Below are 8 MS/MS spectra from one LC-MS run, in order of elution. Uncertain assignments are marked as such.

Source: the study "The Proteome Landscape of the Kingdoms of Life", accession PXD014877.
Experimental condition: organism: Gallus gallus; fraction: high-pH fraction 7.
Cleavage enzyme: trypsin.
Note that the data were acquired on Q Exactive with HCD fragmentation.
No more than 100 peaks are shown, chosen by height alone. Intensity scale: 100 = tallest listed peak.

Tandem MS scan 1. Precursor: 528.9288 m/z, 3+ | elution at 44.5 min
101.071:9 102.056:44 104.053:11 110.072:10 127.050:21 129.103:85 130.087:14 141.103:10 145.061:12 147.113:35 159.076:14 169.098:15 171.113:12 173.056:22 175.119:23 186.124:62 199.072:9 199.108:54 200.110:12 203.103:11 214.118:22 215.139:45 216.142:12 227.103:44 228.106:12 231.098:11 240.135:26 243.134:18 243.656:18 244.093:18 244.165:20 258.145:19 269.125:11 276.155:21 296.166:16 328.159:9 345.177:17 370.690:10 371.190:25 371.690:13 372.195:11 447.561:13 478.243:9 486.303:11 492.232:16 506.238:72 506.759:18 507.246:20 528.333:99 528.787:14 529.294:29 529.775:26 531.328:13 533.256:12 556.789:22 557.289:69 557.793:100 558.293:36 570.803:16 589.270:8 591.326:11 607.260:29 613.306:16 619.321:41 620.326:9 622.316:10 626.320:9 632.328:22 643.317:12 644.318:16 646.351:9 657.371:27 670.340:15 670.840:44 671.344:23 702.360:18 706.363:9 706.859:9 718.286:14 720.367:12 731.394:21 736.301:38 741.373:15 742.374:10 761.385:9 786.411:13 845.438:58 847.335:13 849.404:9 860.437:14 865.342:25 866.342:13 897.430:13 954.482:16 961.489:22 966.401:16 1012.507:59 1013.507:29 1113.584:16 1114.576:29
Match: GDAAEKPEEGGGPTLR isolated at M+1 (near certain)
Protein match: ATPase WRNIP1 (WRNIP1, A0A8V0YDY1); Position in protein: 95-110
Matched peaks: [(102.056, "immonium E"), (145.061, "a2+"), (173.056, "b2+"), (175.119, "y1+"), (186.124, "y3-H2O++"), (243.656, "y4++"), (244.093, "b3+"), (269.125, "int GGGP"), (486.303, "y4+"), (506.759, "y10++"), (570.803, "y11++"), (626.320, "y12-H2O++"), (657.371, "y7+"), (670.840, "y13++"), (671.344, "y13++ isotope"), (706.363, "y14++"), (706.859, "y14++ isotope"), (786.411, "y8+"), (1012.507, "y10+"), (1013.507, "y10+ isotope")]

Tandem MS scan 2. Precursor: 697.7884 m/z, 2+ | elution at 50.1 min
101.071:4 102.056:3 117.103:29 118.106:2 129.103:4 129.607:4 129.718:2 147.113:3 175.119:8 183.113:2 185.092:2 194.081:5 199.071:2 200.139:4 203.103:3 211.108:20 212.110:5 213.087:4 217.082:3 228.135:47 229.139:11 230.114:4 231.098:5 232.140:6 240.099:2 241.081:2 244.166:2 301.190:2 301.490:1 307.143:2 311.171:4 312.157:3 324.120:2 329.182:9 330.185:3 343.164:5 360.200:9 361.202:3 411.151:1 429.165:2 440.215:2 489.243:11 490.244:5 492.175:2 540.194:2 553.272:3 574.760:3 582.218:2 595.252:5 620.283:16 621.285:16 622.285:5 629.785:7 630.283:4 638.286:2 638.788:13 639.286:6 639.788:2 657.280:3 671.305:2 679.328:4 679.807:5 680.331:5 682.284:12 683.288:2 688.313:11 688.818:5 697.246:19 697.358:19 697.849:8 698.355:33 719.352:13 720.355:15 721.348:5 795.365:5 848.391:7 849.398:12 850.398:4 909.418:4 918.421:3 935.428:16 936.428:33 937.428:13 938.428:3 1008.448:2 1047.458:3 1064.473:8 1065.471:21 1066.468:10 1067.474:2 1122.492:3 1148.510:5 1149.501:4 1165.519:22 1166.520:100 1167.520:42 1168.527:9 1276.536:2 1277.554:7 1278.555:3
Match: LD[Dehydrated]DC[Carbamidomethyl]NLSSSNC[Carbamidomethyl]K (toss-up)
Matched peaks: [(129.103, "y1-H2O+"), (147.113, "y1+"), (183.113, "a2+"), (211.108, "b2+"), (212.110, "b2+ isotope"), (307.143, "y2+"), (595.252, "y5+"), (682.284, "y6+"), (683.288, "y6+ isotope"), (795.365, "y7+"), (909.418, "y8+")]

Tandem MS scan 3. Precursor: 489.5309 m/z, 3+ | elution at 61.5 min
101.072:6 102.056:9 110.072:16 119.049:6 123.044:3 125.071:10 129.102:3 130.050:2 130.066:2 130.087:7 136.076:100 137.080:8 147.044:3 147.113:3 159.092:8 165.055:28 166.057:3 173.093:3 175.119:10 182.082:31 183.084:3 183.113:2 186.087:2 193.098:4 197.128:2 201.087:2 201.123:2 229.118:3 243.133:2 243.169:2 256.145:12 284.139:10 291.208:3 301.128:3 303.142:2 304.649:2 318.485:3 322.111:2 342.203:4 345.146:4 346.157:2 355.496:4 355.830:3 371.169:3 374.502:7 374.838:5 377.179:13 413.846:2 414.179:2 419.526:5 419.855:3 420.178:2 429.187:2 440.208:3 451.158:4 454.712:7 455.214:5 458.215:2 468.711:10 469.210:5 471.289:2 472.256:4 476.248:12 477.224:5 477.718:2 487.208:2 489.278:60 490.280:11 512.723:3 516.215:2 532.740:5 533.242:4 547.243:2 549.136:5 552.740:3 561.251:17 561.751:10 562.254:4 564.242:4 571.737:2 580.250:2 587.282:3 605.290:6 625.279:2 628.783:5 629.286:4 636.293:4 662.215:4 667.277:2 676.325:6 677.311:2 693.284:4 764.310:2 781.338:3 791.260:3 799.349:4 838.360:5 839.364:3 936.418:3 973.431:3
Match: S[Phospho]HDELEAEVSDR (very likely)
Protein match: BMS1, ribosome biosis factor (BMS1, A0A8V0YGR9); Position in protein: 624-635
Matched peaks: [(102.056, "immonium E"), (110.072, "immonium H"), (175.119, "y1+"), (322.111, "b3-H3PO4+"), (377.179, "y3+"), (451.158, "b4-H3PO4+"), (476.248, "y4+"), (549.136, "b4+"), (564.242, "b5-H3PO4+"), (587.282, "y5-H2O+"), (605.290, "y5+"), (662.215, "b5+"), (676.325, "y6+"), (693.284, "b6-H3PO4+"), (791.260, "b6+")]

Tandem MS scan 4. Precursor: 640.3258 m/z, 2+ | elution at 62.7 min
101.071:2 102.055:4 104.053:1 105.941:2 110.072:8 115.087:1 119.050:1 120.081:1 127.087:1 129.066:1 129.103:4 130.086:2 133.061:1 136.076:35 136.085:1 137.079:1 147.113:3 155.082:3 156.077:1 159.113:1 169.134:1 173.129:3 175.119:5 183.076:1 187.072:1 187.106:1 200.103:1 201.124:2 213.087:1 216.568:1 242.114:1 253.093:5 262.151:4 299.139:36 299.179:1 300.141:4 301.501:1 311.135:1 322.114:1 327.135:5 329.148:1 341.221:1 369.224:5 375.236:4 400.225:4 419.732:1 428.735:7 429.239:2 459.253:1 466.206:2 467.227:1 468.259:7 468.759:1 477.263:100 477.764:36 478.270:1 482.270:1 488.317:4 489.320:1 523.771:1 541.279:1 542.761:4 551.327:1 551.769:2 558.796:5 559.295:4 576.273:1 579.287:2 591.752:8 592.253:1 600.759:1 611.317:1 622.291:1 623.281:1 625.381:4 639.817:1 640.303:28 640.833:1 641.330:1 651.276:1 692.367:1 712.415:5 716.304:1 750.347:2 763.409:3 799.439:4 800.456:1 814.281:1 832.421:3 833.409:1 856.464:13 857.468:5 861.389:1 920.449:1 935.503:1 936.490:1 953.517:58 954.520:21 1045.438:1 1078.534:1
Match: YYPGSSHLISR (near certain)
Protein match: Kinase D interacting substrate 220 (KIDINS220, A0A8V0XI80); Position in protein: 1152-1162
Matched peaks: [(110.072, "immonium H"), (127.087, "int PG-CO"), (136.076, "immonium Y"), (137.079, "immonium Y isotope"), (155.082, "int PG"), (173.129, "int IS-CO"), (175.119, "y1+"), (201.124, "int IS"), (242.114, "int PGS"), (262.151, "y2+"), (299.139, "a2+"), (300.141, "a2+ isotope"), (327.135, "b2+"), (329.148, "int PGSS"), (375.236, "y3+"), (400.225, "y7++"), (419.732, "y8-H2O++"), (428.735, "y8++"), (429.239, "y8++ isotope"), (466.206, "int PGSSH"), (468.259, "y9-H2O++"), (468.759, "y9-H2O++ isotope"), (477.263, "y9++"), (477.764, "y9++ isotope"), (478.270, "y9++ 2nd isotope"), (488.317, "y4+"), (489.320, "y4+ isotope"), (558.796, "y10++"), (559.295, "y10++ isotope"), (579.287, "int PGSSHL"), (625.381, "y5+"), (712.415, "y6+"), (799.439, "y7+"), (856.464, "y8+"), (857.468, "y8+ isotope"), (935.503, "y9-H2O+"), (936.490, "y9-NH3+"), (953.517, "y9+"), (954.520, "y9+ isotope")]

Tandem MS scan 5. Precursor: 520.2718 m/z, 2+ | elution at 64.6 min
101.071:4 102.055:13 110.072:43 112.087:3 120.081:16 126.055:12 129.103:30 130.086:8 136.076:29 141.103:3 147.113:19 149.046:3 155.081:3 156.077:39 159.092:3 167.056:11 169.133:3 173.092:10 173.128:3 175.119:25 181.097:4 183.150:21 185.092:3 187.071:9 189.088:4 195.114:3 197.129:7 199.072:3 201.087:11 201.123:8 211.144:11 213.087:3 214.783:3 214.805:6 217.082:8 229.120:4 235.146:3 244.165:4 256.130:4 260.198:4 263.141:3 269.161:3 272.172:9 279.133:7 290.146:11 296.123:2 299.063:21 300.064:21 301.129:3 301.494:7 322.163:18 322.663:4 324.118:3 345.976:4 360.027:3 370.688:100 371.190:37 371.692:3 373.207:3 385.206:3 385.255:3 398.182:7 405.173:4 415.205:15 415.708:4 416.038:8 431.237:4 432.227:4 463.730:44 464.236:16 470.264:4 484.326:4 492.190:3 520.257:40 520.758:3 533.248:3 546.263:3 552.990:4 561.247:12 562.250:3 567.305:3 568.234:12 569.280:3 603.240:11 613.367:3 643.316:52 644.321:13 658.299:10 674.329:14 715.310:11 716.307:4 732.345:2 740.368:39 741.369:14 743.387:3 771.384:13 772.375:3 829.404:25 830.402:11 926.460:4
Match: IPPYHYIH (near certain)
Matched peaks: [(110.072, "immonium H"), (136.076, "immonium Y"), (156.077, "y1+"), (183.150, "a2+"), (211.144, "b2+"), (269.161, "y2+"), (398.182, "int PYH"), (415.205, "y6++"), (415.708, "y6++ isotope"), (432.227, "y3+"), (463.730, "y7++"), (464.236, "y7++ isotope"), (561.247, "int PYHY"), (562.250, "int PYHY isotope"), (569.280, "y4+"), (658.299, "int PPYHY"), (674.329, "int PYHYI"), (732.345, "y5+"), (743.387, "a6+"), (771.384, "b6+"), (829.404, "y6+"), (830.402, "y6+ isotope"), (926.460, "y7+")]

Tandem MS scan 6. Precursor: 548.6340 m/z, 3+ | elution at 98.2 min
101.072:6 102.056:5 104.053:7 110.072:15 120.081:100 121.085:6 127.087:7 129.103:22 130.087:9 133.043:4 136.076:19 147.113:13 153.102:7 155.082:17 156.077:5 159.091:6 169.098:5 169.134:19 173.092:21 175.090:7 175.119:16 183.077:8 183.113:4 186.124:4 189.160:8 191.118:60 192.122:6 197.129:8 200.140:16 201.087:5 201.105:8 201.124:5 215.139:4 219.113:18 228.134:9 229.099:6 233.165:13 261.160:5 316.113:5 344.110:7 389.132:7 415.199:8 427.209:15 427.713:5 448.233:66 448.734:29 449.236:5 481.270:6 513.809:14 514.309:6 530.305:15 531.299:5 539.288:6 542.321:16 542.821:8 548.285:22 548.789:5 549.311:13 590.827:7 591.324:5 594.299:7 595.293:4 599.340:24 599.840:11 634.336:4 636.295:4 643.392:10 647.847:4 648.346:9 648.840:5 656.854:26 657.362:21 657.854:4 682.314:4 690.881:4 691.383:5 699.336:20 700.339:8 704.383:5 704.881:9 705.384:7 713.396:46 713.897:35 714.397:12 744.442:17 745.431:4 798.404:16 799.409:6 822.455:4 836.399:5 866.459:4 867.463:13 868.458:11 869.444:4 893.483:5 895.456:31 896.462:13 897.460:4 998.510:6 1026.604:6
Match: AFLDNGPK[Carbamidomethyl]TINQIR (toss-up) or AFIDNGPK[Carbamidomethyl]TINQIR (long shot)
Matched peaks (top candidate): [(101.072, "immonium Q"), (120.081, "immonium F"), (121.085, "immonium F isotope"), (127.087, "int GP-CO"), (155.082, "int GP"), (175.119, "y1+"), (191.118, "a2+"), (192.122, "a2+ isotope"), (197.129, "int TI-H2O"), (200.140, "int IN-CO"), (201.105, "b2-H2O+"), (215.139, "int TI"), (219.113, "b2+"), (228.134, "int IN"), (233.165, "int FL-CO"), (261.160, "int FL"), (513.809, "y8++"), (514.309, "y8++ isotope"), (530.305, "y4+"), (542.321, "y9++"), (542.821, "y9++ isotope"), (590.827, "y10-NH3++"), (591.324, "y10-NH3++ isotope"), (599.340, "y10++"), (599.840, "y10++ isotope"), (643.392, "y5+"), (647.847, "y11-H2O++"), (648.346, "y11-NH3++"), (656.854, "y11++"), (704.383, "y12-H2O++"), (704.881, "y12-NH3++"), (705.384, "y12-NH3++ isotope"), (713.396, "y12++"), (713.897, "y12++ isotope"), (714.397, "y12++ 2nd isotope"), (744.442, "y6+"), (822.455, "prec++"), (1026.604, "y8+")]

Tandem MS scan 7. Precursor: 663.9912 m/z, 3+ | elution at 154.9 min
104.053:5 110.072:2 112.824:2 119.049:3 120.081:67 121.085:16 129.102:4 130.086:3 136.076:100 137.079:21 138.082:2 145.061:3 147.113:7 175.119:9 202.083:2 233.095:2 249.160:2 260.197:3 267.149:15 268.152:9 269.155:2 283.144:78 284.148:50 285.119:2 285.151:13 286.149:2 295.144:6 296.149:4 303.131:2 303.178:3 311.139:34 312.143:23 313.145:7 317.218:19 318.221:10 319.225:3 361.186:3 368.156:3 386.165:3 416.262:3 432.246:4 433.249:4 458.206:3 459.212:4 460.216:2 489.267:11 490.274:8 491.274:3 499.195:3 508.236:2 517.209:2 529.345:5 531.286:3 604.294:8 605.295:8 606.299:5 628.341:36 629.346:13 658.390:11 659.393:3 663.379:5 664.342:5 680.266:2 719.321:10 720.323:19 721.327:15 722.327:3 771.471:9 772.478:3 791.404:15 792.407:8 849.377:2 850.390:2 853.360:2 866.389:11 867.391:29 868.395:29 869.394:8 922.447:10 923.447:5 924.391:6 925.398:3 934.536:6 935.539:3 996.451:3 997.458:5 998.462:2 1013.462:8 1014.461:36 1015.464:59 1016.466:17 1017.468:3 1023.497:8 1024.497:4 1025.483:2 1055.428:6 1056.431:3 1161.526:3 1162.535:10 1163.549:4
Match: AM[Oxidation]HPADVDAMYIELLQR isolated at M+1 (very likely)
Protein match: DNA-dependent protein kinase catalytic subunit (PRKDC, Q8QGX4); Position in protein: 368-384
Matched peaks: [(104.053, "immonium M"), (110.072, "immonium H"), (136.076, "immonium Y"), (137.079, "immonium Y isotope"), (138.082, "immonium Y 2nd isotope"), (175.119, "y1+"), (286.149, "y2-NH3+"), (303.178, "y2+"), (416.262, "y3+"), (529.345, "y4+"), (658.390, "y5+"), (659.393, "y5+ isotope"), (720.323, "b7-H2O+"), (721.327, "b7-H2O+ isotope"), (722.327, "b7-H2O+ 2nd isotope"), (771.471, "y6+"), (772.478, "y6+ isotope"), (853.360, "b8+"), (924.391, "b9+"), (925.398, "b9+ isotope"), (934.536, "y7+"), (935.539, "y7+ isotope"), (1055.428, "b10+"), (1056.431, "b10+ isotope")]

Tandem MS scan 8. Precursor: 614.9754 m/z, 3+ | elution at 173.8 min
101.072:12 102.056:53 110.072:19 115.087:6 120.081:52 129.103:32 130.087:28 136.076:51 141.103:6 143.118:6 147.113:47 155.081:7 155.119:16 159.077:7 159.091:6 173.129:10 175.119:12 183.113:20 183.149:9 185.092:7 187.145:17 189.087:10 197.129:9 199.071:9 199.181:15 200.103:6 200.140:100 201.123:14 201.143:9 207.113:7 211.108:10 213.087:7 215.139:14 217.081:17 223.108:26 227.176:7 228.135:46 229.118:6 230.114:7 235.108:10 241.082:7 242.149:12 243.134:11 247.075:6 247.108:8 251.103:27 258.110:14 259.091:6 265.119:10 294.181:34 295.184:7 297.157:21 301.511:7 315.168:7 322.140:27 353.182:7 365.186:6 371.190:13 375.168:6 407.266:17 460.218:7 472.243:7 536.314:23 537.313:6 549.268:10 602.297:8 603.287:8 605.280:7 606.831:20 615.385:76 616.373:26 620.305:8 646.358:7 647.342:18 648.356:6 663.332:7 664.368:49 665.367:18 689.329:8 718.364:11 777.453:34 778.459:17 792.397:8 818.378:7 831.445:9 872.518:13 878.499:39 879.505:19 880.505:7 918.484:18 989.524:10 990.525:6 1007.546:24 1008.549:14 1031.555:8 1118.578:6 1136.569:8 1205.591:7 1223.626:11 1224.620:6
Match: NLSYAASEETLQELFK (near certain)
Protein match: Nucleolin (NCL, P15771); Position in protein: 467-482
Matched peaks: [(101.072, "immonium Q"), (102.056, "immonium E"), (120.081, "immonium F"), (129.103, "y1-H2O+"), (130.087, "y1-NH3+"), (136.076, "immonium Y"), (147.113, "y1+"), (159.077, "int AS"), (173.129, "int LS-CO"), (183.113, "int LS-H2O"), (187.145, "int TL-CO"), (189.087, "int SE-CO"), (197.129, "int TL-H2O"), (199.071, "int SE-H2O"), (200.140, "a2+"), (201.123, "int LS"), (201.143, "a2+ isotope"), (207.113, "int YA-CO"), (211.108, "b2-NH3+"), (215.139, "int TL"), (217.081, "int SE"), (223.108, "int SY-CO"), (228.135, "b2+"), (230.114, "int AAS"), (235.108, "int YA"), (241.082, "int EE-H2O"), (242.149, "int LQ"), (243.134, "int EL"), (251.103, "int SY"), (258.110, "int QE"), (259.091, "int EE"), (294.181, "y2+"), (295.184, "y2+ isotope"), (297.157, "b3-H2O+"), (315.168, "b3+"), (322.140, "int SYA"), (353.182, "int LQE-H2O"), (371.190, "int LQE"), (407.266, "y3+"), (460.218, "b4-H2O+"), (472.243, "int ETLQ"), (536.314, "y4+"), (537.313, "y4+ isotope"), (549.268, "b5+"), (602.297, "b6-H2O+"), (620.305, "b6+"), (646.358, "y5-H2O+"), (647.342, "y5-NH3+"), (664.368, "y5+"), (665.367, "y5+ isotope"), (689.329, "b7-H2O+"), (777.453, "y6+"), (778.459, "y6+ isotope"), (878.499, "y7+"), (879.505, "y7+ isotope"), (880.505, "y7+ 2nd isotope"), (989.524, "y8-H2O+"), (990.525, "y8-H2O+ isotope"), (1007.546, "y8+"), (1008.549, "y8+ isotope"), (1118.578, "y9-H2O+"), (1223.626, "y10+"), (1224.620, "y10+ isotope")]